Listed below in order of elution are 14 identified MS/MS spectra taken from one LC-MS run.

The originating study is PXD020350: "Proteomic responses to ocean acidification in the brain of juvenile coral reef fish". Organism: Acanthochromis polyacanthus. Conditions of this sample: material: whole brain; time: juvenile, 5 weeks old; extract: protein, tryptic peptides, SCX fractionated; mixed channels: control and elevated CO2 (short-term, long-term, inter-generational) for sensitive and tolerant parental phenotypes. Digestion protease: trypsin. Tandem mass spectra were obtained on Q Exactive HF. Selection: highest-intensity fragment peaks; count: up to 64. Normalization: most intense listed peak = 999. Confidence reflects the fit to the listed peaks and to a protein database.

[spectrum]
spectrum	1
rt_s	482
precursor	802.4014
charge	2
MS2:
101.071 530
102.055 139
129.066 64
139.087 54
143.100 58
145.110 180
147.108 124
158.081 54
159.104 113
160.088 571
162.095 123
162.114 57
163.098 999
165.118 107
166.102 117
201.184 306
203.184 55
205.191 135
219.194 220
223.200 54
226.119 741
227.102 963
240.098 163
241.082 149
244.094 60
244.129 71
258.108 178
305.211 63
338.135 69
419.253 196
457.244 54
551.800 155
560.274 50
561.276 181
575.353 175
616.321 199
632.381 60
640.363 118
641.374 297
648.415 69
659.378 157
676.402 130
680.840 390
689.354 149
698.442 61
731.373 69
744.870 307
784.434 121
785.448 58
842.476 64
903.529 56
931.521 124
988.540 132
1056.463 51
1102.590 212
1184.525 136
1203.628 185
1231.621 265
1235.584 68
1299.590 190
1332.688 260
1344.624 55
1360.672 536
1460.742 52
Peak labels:
244.129	y2+ +QP
419.253	b1+ +(+304.21)-N
575.353	b2+ +R
676.402	b3+ +T
931.521	b6+ +PSA
988.540	b7+ +G
1102.590	b8+ +N
551.800	b8++
1231.621	b9+ +E
616.321	b9++
1360.672	b10+ +E
680.840	b10++
744.870	b11++ +Q
226.119	y2-H2O+
227.102	y2-NH3+
659.378	b3-NH3+
842.476	b5-H2O+
648.415	a3+
903.529	a6+
1203.628	a9+
101.071	Q immonium
102.055	E immonium
305.211	tag ion
Putative peptide: (+304.21)-NRTPSAGNEEQP - very high, 99%
Elemental formula: C58[13C]7H106N21[15N]O25
Matched intensity: 49%
Bond coverage: 9 of 11
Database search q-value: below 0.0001

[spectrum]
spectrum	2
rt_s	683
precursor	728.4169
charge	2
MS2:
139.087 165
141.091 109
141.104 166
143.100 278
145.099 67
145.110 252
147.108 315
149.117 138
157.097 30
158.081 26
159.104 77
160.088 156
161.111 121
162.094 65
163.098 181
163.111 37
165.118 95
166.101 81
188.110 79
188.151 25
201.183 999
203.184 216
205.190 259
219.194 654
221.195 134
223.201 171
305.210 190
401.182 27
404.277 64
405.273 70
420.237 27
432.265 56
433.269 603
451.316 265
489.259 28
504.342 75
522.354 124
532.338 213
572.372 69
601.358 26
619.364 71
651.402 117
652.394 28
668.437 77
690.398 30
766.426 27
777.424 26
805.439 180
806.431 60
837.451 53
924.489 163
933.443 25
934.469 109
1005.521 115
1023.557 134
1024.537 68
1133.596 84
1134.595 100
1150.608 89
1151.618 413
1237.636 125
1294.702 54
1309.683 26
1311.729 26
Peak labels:
451.316	y1+ +K(+304.21)
522.354	y2+ +A
651.402	y3+ +E
766.426	y4+ +D
837.451	y5+ +A
924.489	y6+ +S
1023.557	y7+ +V
433.269	b1+ +(+304.21)-Q
532.338	b2+ +V
619.364	b3+ +S
690.398	b4+ +A
805.439	b5+ +D
934.469	b6+ +E
1005.521	b7+ +A
601.358	b3-H2O+
405.273	a1+
504.342	a2+
305.210	tag ion
Putative peptide: (+304.21)-QVSADEAK(+304.21) - very high, 99%
Elemental formula: C48[13C]14H106N16[15N]2O21
Matched intensity: 29%
Bond coverage: 7 of 7
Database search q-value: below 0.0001

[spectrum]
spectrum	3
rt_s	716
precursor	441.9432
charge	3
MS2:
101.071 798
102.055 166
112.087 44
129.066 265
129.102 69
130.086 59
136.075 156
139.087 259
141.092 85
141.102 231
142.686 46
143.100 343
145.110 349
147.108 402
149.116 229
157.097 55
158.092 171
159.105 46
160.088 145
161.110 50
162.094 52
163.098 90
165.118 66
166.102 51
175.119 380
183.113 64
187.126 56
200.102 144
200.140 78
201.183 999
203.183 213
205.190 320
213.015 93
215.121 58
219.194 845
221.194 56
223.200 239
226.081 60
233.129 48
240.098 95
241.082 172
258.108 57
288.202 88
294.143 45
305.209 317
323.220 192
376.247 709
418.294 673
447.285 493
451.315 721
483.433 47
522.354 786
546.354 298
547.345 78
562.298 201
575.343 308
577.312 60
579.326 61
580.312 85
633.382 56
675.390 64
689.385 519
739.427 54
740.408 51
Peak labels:
451.315	y1+ +K(+304.21)
522.354	y2+ +A
376.247	b1+ +(+304.21)-A
447.285	b2+ +A
575.343	b3+ +Q
689.385	b4+ +N
547.345	a3+
101.071	Q immonium
305.209	tag ion
Putative peptide: (+304.21)-AAQNIAK(+304.21) - very high, 99%
Elemental formula: C44[13C]14H102N16[15N]2O16
Matched intensity: 34%
Bond coverage: 6 of 6
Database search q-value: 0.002

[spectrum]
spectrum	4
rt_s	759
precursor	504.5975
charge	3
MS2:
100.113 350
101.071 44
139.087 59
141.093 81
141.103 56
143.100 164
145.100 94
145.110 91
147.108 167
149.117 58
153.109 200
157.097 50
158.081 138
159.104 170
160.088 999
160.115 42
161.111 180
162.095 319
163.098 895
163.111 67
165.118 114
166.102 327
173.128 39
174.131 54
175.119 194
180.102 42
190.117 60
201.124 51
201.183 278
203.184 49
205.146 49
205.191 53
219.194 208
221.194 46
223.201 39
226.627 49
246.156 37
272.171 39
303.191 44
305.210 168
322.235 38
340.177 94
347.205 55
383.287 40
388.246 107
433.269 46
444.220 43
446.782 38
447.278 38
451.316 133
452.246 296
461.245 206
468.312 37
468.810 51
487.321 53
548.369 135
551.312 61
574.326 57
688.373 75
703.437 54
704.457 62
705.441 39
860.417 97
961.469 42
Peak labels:
175.119	y1+ +R
246.156	y2+ +A
347.205	y3+ +T
461.245	y4+ +N
574.326	y5+ +I
688.373	y6+ +N
860.417	y8+ +GD
961.469	y9+ +T
452.246	b1+ +(+304.21)-M(+15.99)
551.312	b2+ +V
444.220	y4-NH3+
487.321	b2-CH4SO+
305.210	tag ion
Putative peptide: (+304.21)-M(+15.99)VTGDNINTAR - high, 90%
Elemental formula: C54[13C]7H106N19[15N]O22S
Matched intensity: 17%
Bond coverage: 9 of 10
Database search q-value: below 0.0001

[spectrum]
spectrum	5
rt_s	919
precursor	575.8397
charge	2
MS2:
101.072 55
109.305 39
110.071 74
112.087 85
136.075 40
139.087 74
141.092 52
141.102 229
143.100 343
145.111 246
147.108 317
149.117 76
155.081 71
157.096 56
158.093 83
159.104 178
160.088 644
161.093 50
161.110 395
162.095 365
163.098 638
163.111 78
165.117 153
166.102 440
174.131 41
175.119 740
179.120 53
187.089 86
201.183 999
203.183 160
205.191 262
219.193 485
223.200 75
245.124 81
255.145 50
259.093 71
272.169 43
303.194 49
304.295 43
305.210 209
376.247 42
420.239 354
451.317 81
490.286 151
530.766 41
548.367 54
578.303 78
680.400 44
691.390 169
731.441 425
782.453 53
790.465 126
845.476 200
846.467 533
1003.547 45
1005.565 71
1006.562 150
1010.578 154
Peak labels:
175.119	y1+ +R
731.441	y7+
420.239	b1+ +(+304.21)-D
578.303	b3+ +TG
691.390	b4+ +L
790.465	b5+ +V
158.093	y1-NH3+
245.124	y2-NH3+
112.087	R-NH3 immonium
305.210	tag ion
Putative peptide: (+304.21)-DTGLVVSR - high, 95%
Elemental formula: C42[13C]7H87N14[15N]O16
Matched intensity: 21%
Bond coverage: 5 of 7
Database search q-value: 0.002

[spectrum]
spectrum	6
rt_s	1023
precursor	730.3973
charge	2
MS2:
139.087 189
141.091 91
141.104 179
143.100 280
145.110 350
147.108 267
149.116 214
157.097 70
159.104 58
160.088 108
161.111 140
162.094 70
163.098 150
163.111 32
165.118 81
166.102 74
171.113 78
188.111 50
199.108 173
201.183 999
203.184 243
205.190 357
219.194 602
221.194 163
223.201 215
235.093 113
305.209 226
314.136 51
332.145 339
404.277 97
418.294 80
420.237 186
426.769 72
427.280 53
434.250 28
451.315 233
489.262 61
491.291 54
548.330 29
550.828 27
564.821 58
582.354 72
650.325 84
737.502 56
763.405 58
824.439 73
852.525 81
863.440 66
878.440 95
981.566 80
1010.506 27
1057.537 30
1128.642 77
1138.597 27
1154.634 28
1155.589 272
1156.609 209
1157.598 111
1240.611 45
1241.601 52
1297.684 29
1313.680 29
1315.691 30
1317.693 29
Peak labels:
451.315	y1+ +K(+304.21)
582.354	y2+ +M
420.237	b1+ +(+304.21)-D
650.325	b3+ +TE
763.405	b4+ +I
878.440	b5+ +D
305.209	tag ion
Putative peptide: (+304.21)-DTEIDMK(+304.21) - high, 90%
Elemental formula: C48[13C]14H106N14[15N]2O21S
Matched intensity: 11%
Bond coverage: 5 of 6
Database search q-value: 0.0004

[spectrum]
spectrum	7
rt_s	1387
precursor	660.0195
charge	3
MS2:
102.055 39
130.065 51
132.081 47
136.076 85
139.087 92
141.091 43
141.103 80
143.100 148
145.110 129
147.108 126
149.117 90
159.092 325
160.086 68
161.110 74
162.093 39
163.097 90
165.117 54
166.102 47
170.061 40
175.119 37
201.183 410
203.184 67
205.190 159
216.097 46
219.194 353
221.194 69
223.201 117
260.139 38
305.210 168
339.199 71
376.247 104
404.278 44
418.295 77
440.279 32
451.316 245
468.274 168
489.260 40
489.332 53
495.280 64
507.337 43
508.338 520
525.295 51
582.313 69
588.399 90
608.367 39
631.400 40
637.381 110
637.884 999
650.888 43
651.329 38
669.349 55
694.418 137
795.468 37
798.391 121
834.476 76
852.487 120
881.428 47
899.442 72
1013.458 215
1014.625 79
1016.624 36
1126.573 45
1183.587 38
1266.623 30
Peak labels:
451.316	y1+ +K(+304.21)
508.338	y2+ +G
694.418	y3+ +W
795.468	y4+ +T
852.487	y5+ +G
468.274	b1+ +(+304.21)-Y
525.295	b2+ +G
582.313	b3+ +G
669.349	b4+ +S
798.391	b5+ +E
899.442	b6+ +T
1126.573	b8+ +NL
1183.587	b9+ +G
339.199	y3-NH3++
834.476	y5-H2O+
881.428	b6-H2O+
1266.623	b10-H2O+
440.279	a1+
102.055	E immonium
136.076	Y immonium
159.092	W immonium
305.210	tag ion
Putative peptide: (+304.21)-YGGSETNLGTWGK(+304.21) - very high, 99%
Elemental formula: C74[13C]14H136N22[15N]2O27
Matched intensity: 36%
Bond coverage: 11 of 12
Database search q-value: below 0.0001

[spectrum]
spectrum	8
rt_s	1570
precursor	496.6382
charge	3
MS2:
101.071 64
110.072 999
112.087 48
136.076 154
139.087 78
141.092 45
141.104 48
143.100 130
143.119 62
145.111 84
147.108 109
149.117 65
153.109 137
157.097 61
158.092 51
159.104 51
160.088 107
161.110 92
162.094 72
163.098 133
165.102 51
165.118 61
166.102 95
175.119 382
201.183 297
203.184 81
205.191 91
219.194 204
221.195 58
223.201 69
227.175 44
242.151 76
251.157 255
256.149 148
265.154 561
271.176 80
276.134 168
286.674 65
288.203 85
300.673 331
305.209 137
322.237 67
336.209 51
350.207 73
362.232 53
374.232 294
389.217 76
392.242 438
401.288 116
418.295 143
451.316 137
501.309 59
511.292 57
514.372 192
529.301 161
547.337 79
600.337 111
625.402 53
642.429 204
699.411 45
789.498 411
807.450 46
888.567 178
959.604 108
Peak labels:
175.119	y1+ +R
288.203	y2+ +L
401.288	y3+ +I
514.372	y4+ +I
642.429	y5+ +Q
789.498	y6+ +F
888.567	y7+ +V
959.604	y8+ +A
392.242	b1+ +(+304.21)-S
529.301	b2+ +H
265.154	b2++
600.337	b3+ +A
300.673	b3++
699.411	b4+ +V
350.207	b4++
158.092	y1-NH3+
271.176	y2-NH3+
625.402	y5-NH3+
511.292	b2-H2O+
256.149	b2-H2O++
501.309	a2+
227.175	internal II
242.151	internal QI
276.134	internal FQ
389.217	internal FQI
101.071	Q immonium
110.072	H immonium
112.087	R-NH3 immonium
Putative peptide: (+304.21)-SHAVFQIILR - very high, 99%
Elemental formula: C62[13C]7H114N19[15N]O16
Matched intensity: 59%
Bond coverage: 9 of 9
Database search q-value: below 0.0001

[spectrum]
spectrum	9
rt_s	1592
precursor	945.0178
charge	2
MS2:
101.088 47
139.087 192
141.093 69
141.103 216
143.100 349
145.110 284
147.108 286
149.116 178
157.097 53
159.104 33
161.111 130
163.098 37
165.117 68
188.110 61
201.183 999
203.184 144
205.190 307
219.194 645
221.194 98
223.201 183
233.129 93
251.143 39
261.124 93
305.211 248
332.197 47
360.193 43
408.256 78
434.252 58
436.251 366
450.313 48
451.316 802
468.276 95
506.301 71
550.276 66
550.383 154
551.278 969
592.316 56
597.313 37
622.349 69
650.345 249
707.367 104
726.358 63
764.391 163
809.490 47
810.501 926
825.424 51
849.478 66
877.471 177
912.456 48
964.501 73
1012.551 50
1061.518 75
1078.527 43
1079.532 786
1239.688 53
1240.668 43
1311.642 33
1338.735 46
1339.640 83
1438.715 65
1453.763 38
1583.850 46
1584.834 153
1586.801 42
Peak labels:
451.316	y1+ +K(+304.21)
550.383	y2+ +V
810.501	y4+ +PY
1012.551	y6+ +SD
1239.688	y9+ +GGL
1338.735	y10+ +V
1453.763	y11+ +D
436.251	b1+ +(+304.21)-M
551.278	b2+ +D
650.345	b3+ +V
707.367	b4+ +G
764.391	b5+ +G
877.471	b6+ +L
964.501	b7+ +S
1079.532	b8+ +D
1339.640	b10+ +PY
1438.715	b11+ +V
1061.518	b8-H2O+
408.256	a1+
622.349	a3+
849.478	a6+
1311.642	a10+
157.097	internal VG
233.129	internal PY-CO
261.124	internal PY
360.193	internal PYV
305.211	tag ion
Putative peptide: (+304.21)-MDVGGLSDPYVK(+304.21) - very high, 99%
Elemental formula: C70[13C]14H137N19[15N]2O25S
Matched intensity: 53%
Bond coverage: 10 of 11
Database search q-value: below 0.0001

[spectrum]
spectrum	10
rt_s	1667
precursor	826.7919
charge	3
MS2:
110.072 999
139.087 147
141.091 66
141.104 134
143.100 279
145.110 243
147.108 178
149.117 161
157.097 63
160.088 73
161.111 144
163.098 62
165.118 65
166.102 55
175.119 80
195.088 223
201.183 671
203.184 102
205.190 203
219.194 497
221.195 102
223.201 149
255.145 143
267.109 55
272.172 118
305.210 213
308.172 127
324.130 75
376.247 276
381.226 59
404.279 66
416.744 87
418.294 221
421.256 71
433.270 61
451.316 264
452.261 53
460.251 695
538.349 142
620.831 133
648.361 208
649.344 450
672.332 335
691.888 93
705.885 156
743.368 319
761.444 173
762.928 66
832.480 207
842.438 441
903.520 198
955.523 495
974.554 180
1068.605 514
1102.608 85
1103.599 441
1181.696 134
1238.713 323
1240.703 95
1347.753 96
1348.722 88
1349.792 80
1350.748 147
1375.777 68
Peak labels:
175.119	y1+ +R
272.172	y2+ +P
460.251	y4+ +TS
672.332	y6+ +PD
743.368	y7+ +A
842.438	y8+ +V
955.523	y9+ +I
1068.605	y10+ +I
1181.696	y11+ +I
1238.713	y12+ +G
1375.777	y13+ +H
376.247	b1+ +(+304.21)-A
433.270	b2+ +G
648.361	b4+ +SQ
761.444	b5+ +L
832.480	b6+ +A
903.520	b7+ +A
974.554	b8+ +A
1103.599	b9+ +E
620.831	b10++ +H
649.344	b11++ +G
705.885	b12++ +I
255.145	y2-NH3+
195.088	internal HG
267.109	internal EH
308.172	internal HGI
324.130	internal EHG
421.256	internal HGII
110.072	H immonium
305.210	tag ion
Putative peptide: (+304.21)-AGSQLAAAEHGIIIVAPDTSPR - very high, 99%
Elemental formula: C101[13C]7H180N31[15N]O34
Matched intensity: 61%
Bond coverage: 18 of 21
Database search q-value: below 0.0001

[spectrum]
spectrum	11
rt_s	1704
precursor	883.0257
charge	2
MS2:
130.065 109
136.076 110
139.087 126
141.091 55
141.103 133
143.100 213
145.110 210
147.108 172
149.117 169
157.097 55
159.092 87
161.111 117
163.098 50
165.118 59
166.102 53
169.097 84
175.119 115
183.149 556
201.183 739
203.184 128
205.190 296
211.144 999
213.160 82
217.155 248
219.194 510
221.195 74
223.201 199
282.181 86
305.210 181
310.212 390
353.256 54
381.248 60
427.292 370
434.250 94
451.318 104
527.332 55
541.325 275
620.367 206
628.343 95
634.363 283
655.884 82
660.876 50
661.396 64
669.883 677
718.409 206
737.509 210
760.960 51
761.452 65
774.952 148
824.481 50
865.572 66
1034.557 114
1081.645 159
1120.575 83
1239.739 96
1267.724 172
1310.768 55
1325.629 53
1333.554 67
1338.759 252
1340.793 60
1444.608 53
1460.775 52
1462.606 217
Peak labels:
217.155	y2+ +VV
427.292	y4+ +PL
737.509	b1+ +(+304.21)-K(+304.21)
865.572	b2+ +Q
1081.645	b4+ +SE
1267.724	b5+ +W
634.363	b5++
1338.759	b6+ +A
669.883	b6++
718.409	b7++ +P
774.952	b8++ +L
824.481	b9++ +V
660.876	b6-H2O++
1310.768	a6+
282.181	internal APL
310.212	internal PLV
381.248	internal APLV
159.092	W immonium
305.210	tag ion
Putative peptide: (+304.21)-K(+304.21)QSEWAPLVV - very high, 99%
Elemental formula: C68[13C]14H133N19[15N]2O21
Matched intensity: 34%
Bond coverage: 8 of 9
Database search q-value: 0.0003

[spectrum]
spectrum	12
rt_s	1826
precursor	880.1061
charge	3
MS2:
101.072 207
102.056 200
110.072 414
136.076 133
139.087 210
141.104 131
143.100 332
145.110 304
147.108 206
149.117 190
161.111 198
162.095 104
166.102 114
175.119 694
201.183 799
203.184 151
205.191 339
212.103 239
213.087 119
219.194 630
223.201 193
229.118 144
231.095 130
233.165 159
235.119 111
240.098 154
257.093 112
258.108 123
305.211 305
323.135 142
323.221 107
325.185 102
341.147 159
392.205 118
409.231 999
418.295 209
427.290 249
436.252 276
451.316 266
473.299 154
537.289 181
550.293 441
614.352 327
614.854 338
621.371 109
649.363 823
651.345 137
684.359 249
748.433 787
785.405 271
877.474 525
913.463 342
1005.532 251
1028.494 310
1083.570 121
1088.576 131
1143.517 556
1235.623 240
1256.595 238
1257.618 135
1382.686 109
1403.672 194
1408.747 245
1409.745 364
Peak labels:
175.119	y1+ +R
409.231	y3+ +PH
537.289	y4+ +Q
684.359	y5+ +F
785.405	y6+ +T
913.463	y7+ +Q
1028.494	y8+ +D
1143.517	y9+ +D
1256.595	y10+ +I
1403.672	y11+ +F
436.252	b1+ +(+304.21)-M
550.293	b2+ +N
649.363	b3+ +V
748.433	b4+ +V
877.474	b5+ +E
1005.532	b6+ +Q
1235.623	b8+ +TE
1382.686	b9+ +F
392.205	y3-NH3+
1088.576	b7-H2O+
621.371	a3+
213.087	internal TE-H2O
229.118	internal VE
231.095	internal TE
235.119	internal PH
240.098	internal EQ-H2O
258.108	internal EQ
101.072	Q immonium
102.056	E immonium
110.072	H immonium
305.211	tag ion
Putative peptide: (+304.21)-MNVVEQTEFIDDQTFQPHR - high, 90%
Elemental formula: C108[13C]7H176N31[15N]O37S
Matched intensity: 56%
Bond coverage: 16 of 18
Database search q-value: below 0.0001

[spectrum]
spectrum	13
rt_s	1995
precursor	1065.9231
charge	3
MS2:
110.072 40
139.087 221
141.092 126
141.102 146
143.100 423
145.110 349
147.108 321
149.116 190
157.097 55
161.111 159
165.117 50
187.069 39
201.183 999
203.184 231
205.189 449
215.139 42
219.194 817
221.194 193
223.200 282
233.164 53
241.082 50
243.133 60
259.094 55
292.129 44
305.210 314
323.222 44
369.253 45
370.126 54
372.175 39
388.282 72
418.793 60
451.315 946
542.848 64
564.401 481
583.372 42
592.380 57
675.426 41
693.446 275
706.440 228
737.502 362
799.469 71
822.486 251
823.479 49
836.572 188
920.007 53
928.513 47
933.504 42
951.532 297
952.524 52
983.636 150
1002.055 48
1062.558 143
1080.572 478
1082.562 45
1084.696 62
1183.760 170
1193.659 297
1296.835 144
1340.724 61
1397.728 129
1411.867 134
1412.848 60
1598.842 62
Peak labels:
451.315	y1+ +K(+304.21)
564.401	y2+ +L
693.446	y3+ +E
822.486	y4+ +E
951.532	y5+ +E
1080.572	y6+ +E
1193.659	y7+ +I
1340.724	y8+ +F
1397.728	y9+ +G
1598.842	y11+ +NS
737.502	b1+ +(+304.21)-K(+304.21)
369.253	b1++
836.572	b2+ +V
418.793	b2++
983.636	b3+ +F
1084.696	b4+ +T
542.848	b4++
1183.760	b5+ +V
592.380	b5++
1296.835	b6+ +L
1411.867	b7+ +D
706.440	b7++
799.469	b9++ +AD
928.513	b12++ +NSG
1002.055	b13++ +F
675.426	y3-H2O+
933.504	y5-H2O+
1062.558	y6-H2O+
583.372	b5-H2O++
920.007	b12-NH3++
187.069	internal DA
215.139	internal IE-CO
243.133	internal IE
292.129	internal SGF
372.175	internal IEE
305.210	tag ion
Putative peptide: (+304.21)-K(+304.21)VFTVLDADNSGFIEEEELK(+304.21) - very high, 99%
Elemental formula: C123[13C]21H231N32[15N]3O45
Matched intensity: 52%
Bond coverage: 17 of 19
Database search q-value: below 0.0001

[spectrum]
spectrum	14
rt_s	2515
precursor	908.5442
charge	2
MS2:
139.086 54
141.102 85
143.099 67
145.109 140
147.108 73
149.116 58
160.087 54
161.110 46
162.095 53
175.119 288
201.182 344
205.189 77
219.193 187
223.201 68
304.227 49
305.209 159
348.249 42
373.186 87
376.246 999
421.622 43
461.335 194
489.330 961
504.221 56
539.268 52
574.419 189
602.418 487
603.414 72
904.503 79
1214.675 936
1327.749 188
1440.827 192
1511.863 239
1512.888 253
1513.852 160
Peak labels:
175.119	y1+ +R
904.503	y7+
1214.675	y10+ +PNV
1327.749	y11+ +I
1440.827	y12+ +L
376.246	b1+ +(+304.21)-A
489.330	b2+ +L
602.418	b3+ +I
1511.863	b11-NH3+
348.249	a1+
461.335	a2+
574.419	a3+
373.186	internal PFQ
305.209	tag ion
Putative peptide: (+304.21)-ALIPNVPFQMLLR - high, 90%
Elemental formula: C78[13C]7H142N21[15N]O19S
Matched intensity: 72%
Bond coverage: 5 of 12
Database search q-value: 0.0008